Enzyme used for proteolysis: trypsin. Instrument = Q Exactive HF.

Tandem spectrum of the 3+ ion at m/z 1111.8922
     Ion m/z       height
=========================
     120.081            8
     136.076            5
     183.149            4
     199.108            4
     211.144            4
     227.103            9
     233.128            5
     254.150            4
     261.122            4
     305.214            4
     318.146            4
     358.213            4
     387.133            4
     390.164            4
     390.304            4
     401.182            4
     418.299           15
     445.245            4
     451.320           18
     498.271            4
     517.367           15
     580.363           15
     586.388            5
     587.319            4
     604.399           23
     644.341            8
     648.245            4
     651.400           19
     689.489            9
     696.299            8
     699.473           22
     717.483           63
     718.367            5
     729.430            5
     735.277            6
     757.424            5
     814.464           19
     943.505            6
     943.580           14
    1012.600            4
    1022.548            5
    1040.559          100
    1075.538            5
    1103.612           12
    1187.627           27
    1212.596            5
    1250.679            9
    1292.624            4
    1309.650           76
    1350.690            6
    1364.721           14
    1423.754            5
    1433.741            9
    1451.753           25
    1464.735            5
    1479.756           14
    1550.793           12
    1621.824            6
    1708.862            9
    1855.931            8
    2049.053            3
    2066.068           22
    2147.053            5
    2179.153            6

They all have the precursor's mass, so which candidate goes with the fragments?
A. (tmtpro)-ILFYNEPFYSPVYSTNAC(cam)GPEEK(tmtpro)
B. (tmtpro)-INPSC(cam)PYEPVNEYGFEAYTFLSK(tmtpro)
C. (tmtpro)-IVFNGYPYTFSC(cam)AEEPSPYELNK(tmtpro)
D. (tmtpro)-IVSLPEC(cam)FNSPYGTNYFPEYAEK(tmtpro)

The answer is D, (tmtpro)-IVSLPEC(cam)FNSPYGTNYFPEYAEK(tmtpro). b and y ions with a match: 4 for A, 3 for B, 3 for C and 19 for D.

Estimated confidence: high, 99%
Assigned peaks: 1040.559 y6, 717.483 b4, 1187.627 y7, 1451.753 b10, 604.399 b3, 699.473 b4-H2O, 651.400 y3, 814.464 y4, 451.320 y1, 517.367 b2, 418.299 b1, 580.363 y2, 943.580 b6, 1364.721 b9, 1103.612 b7, 1433.741 b10-H2O, 227.103 PE internal, 689.489 a4, 1250.679 b8, 696.299 PYGTNY internal, 120.081 imm(F), 943.505 y5, 1350.690 y8, 735.277 PEC(cam)FNS internal, 586.388 b3-H2O, 233.128 PY-CO internal, 1423.754 a10, 136.076 imm(Y), 1022.548 y6-H2O, 1464.735 y9, 2147.053 b16, 387.133 PEC(cam) internal, 305.214 tag ion, 183.149 LP-CO internal, 211.144 LP internal, 390.304 a1, 318.146 PYG internal, 261.122 PY internal, 648.245 PEC(cam)FN internal, 199.108 PE-CO internal, 390.164 PEY internal